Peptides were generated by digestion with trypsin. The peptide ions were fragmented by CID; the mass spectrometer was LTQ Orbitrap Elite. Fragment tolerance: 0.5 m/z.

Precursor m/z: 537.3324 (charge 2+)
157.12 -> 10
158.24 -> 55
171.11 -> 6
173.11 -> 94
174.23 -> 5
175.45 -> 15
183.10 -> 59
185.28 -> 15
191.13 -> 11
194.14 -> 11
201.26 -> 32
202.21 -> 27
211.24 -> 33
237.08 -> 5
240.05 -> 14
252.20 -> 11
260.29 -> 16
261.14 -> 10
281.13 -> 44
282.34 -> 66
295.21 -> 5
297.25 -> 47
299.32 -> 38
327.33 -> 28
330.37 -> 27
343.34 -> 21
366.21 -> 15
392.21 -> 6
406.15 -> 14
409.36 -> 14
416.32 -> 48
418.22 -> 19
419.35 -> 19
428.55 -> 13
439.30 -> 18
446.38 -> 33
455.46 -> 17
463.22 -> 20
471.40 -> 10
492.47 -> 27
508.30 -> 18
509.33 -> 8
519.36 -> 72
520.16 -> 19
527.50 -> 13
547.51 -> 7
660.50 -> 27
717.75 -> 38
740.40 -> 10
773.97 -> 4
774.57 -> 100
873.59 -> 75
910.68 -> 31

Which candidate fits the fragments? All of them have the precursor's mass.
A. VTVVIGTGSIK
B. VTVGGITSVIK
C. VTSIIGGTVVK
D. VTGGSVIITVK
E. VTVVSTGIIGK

The answer is VTVGGITSVIK, option B. b and y ions matched in the spectrum: 4 for A, 10 for B, 5 for C, 2 for D and 3 for E.

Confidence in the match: 99%
Peak identities: 774.57 y8; 173.11 a2; 873.59 y9; 282.34 b3-H2O; 183.10 b2-H2O; 446.38 y4; 201.26 b2; 660.50 y6; 260.29 y2; 527.50 b6; 547.51 y5